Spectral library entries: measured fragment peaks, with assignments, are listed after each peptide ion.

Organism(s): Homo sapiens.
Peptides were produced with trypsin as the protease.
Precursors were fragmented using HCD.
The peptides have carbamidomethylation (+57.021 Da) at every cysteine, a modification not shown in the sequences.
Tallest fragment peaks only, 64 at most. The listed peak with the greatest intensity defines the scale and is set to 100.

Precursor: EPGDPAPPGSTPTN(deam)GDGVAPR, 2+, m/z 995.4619
113.441	2	?
126.165	2	?
141.102	3	?
148.066	2	?
187.323	2	?
187.503	2	?
209.092	10	b2-H2O
228.523	2	?
252.134	2	int PPG
255.145	3	y2-NH3
270.108	7	int PGD
272.171	4	y2
298.139	4	?
302.227	2	?
335.136	10	?
343.207	7	y3
344.793	2	?
381.140	46	b4-H2O
399.148	4	b4
422.203	3	?
425.163	3	?
440.212	4	int PPGST
450.196	3	?
455.249	2	?
478.194	17	b5-H2O
499.299	17	y5
549.228	3	b6-H2O
567.238	4	b6
597.046	2	?
614.323	2	y6
620.302	4	?
663.816	13	y14^2
671.347	15	y7
690.325	3	?
694.331	2	?
703.339	8	y15-H2O^2
712.344	100	y15^2
753.328	2	?
756.813	2	?
757.563	2	?
763.303	2	?
786.366	3	y8
925.378	3	?
930.688	2	?
976.664	2	?
984.472	18	y10
1055.543	2	?
1095.227	2	?
1172.530	2	?
1201.284	3	?
1213.762	2	?
1229.576	15	y13
1326.624	21	y14
1327.609	4	?
1405.643	8	?
1423.684	52	y15
1423.823	4	?
1424.655	6	?
1449.656	3	?
1479.710	3	?
1494.689	5	?
1591.724	7	?
1840.036	3	?
1900.135	3	?
Confidence in the match: almost certain, 99%